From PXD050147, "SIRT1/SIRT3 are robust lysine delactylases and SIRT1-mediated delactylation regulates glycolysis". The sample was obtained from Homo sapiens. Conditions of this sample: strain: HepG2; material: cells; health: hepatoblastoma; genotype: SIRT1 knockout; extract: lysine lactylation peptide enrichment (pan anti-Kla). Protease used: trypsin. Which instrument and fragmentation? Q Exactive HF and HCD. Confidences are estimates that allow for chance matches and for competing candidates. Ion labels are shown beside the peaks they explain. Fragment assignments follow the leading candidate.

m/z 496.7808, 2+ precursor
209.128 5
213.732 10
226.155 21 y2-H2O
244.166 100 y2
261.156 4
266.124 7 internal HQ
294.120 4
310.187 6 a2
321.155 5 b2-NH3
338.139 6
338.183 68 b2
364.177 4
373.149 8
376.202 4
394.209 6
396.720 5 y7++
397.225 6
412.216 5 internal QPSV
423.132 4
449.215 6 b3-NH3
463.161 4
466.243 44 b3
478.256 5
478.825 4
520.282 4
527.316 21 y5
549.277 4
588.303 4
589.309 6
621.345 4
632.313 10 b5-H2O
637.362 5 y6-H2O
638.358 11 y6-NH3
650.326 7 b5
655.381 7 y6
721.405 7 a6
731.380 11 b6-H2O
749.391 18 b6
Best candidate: K[+72.0211]HQPSVPK
Estimated probability: 90%
Also possible: n/a
Precursor mass error: +2.0 ppm
Matched intensity: 79%
Bonds covered: 5 of 7
From protein: Transcriptional-regulating factor 1 (TRERF1, Q96PN7)
Location: 633-640
Precursor neutral mass: 991.547 Da
Residues the ladder does not order: P4-S5, P7-K8